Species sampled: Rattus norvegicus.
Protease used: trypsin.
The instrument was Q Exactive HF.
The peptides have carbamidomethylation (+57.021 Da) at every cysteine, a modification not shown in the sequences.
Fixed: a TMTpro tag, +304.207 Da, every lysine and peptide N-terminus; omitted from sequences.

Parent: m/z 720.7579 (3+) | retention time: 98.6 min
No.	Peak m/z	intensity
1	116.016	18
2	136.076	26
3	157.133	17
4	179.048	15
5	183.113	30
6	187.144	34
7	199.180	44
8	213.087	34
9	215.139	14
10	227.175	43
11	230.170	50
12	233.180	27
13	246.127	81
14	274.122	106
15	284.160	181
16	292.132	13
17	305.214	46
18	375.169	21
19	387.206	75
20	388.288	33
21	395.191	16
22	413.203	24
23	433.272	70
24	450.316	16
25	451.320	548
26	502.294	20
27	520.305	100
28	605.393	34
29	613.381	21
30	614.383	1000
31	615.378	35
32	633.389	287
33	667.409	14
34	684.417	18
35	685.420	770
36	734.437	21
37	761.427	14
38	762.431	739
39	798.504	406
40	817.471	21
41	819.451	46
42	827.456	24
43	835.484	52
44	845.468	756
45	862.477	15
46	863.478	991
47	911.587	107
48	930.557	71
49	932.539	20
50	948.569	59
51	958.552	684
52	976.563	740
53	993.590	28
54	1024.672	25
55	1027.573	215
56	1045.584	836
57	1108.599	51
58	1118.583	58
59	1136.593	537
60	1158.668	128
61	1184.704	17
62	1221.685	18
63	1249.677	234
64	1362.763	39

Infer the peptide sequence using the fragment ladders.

Precursor neutral mass is 2159.252 Da (m/z 720.7579, charge state 3+).

The y ladder begins at 19.018 (water plus a proton) and is read from the C-terminus:
y1 451.320: +432.302 = K(+304.21)
y2 614.383: +163.063 = Y
y3 685.420: +71.037 = A
y4 798.504: +113.084 = L/I
y5 911.587: +113.083 = L/I
y6 1024.672: +113.085 = L/I
y7 1184.704: +160.032 = C(+57.02)
MH+ exceeds the last y ion by 975.56, corresponding to a gap, left open

For the b series, read from the N-terminus and start from a proton (1.007):
b1 433.272: +432.265 = Q with the terminal +304.21
b2 520.305: +87.033 = S
b3 633.389: +113.084 = L/I
b4 762.431: +129.042 = E
b5 863.478: +101.047 = T
b6 976.563: +113.085 = L/I
b7 1136.593: +160.030 = C(+57.02)
b8 1249.677: +113.084 = L/I
b9 1362.763: +113.086 = L/I

The match is QSLETICLLLAYK (calculated mass 2159.252 Da). The ladders do not distinguish L from I.

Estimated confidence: 0.99
Marked peaks:
136.076  immonium Y
187.144  TI-CO internal
199.180  LL-CO internal
215.139  TI internal
227.175  LL internal
246.127  IC-CO internal
274.122  IC internal
305.214  cleaved tag
375.169  TIC internal
387.206  ICL internal
433.272  b(1)
451.320  y(1)
502.294  b(2)-H2O
520.305  b(2)
605.393  a(3)
614.383  y(2)
615.378  b(3)-H2O
633.389  b(3)
667.409  y(3)-H2O
685.420  y(3)
734.437  a(4)
762.431  b(4)
798.504  y(4)
835.484  a(5)
845.468  b(5)-H2O
863.478  b(5)
911.587  y(5)
948.569  a(6)
958.552  b(6)-H2O
976.563  b(6)
1024.672  y(6)
1108.599  a(7)
1118.583  b(7)-H2O
1136.593  b(7)
1184.704  y(7)
1221.685  a(8)
1249.677  b(8)
1362.763  b(9)